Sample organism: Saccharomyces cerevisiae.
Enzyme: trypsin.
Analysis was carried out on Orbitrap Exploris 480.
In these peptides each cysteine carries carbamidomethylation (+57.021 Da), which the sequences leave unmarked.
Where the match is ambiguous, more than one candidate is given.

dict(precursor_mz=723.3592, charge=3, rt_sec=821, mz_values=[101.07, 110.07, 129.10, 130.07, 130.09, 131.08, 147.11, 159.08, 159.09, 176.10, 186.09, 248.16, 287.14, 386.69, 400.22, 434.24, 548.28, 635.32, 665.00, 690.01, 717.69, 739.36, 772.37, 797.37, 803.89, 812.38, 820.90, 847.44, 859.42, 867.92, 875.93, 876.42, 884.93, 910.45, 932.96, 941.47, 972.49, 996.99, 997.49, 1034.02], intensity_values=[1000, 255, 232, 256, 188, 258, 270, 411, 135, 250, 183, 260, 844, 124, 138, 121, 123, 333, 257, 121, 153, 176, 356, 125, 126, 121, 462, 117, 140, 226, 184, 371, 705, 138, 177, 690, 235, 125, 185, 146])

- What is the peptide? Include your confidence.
  - TGQIQYRPHDSIHSNWTK | 99%

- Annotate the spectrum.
  101.07 -> immonium Q | 110.07 -> immonium H | 129.10 -> y1-H2O+ | 130.09 -> y1-NH3+ | 131.08 -> a2+ | 147.11 -> y1+ | 159.08 -> b2+ | 159.09 -> immonium W | 186.09 -> int GQ | 248.16 -> y2+ | 287.14 -> b3+ | 386.69 -> y6++ | 400.22 -> b4+ | 434.24 -> y3+ | 548.28 -> y4+ | 635.32 -> y5+ | 717.69 -> prec-NH3+++ | 739.36 -> y12++ | 772.37 -> y6+ | 812.38 -> y13-NH3++ | 820.90 -> y13++ | 847.44 -> b7+ | 867.92 -> b15++ | 875.93 -> y14-H2O++ | 876.42 -> y14-NH3++ | 884.93 -> y14++ | 932.96 -> y15-NH3++ | 941.47 -> y15++ | 972.49 -> y8+ | 996.99 -> y16-NH3++ | 997.49 -> y16-NH3++ isotope | 1034.02 -> y17++